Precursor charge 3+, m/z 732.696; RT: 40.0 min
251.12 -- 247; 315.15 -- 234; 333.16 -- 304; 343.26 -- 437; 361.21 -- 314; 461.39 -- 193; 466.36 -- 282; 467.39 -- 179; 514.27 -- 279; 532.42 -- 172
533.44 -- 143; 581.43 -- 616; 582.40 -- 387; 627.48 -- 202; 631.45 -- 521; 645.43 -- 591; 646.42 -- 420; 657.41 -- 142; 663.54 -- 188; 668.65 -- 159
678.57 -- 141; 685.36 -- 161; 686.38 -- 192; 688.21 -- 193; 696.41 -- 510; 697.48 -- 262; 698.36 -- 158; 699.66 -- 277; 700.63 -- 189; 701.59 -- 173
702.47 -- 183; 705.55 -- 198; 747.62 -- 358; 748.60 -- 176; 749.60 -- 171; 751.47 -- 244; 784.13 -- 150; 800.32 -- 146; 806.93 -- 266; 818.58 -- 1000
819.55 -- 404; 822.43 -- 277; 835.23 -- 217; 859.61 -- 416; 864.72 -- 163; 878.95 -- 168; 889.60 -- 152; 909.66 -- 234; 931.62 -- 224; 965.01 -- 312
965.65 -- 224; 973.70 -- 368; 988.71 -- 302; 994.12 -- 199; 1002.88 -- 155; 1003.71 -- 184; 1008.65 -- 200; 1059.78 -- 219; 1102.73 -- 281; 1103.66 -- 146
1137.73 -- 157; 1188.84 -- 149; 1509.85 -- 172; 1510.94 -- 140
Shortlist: {"HLQGSLDAGEEAEEVGLKGEK": "secure, 99%"}
Modified residues: none
Theoretical neutral mass: 2195.0706 Da
Cleavages seen: 11 of 20
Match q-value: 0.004
Precursor neutral mass: 2195.066 Da
Peak labels: 251.12 [b2+]; 315.15 [y3-H2O+]; 333.16 [y3+]; 361.21 [b3-H2O+]; 461.39 [y4+]; 631.45 [y6+]; 688.21 [y13++]; 751.47 [b7+]; 822.43 [b8+]; 859.61 [y8+]; 909.66 [y18++]; 973.70 [y19++]; 988.71 [y9+]; 1008.65 [b10+]; 1059.78 [y10+]; 1137.73 [b11+]; 1188.84 [y11+]

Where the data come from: organism=Ovis aries. Recorded for this sample: strain: Ile-de-France; material: granulosa cells from preovulatory follicles; fraction: gel band 3. Digestion was done with trypsin. The experiment used LTQ Orbitrap Velos as its mass spectrometer. Low-resolution MS/MS; allow 0.5 m/z on fragment masses.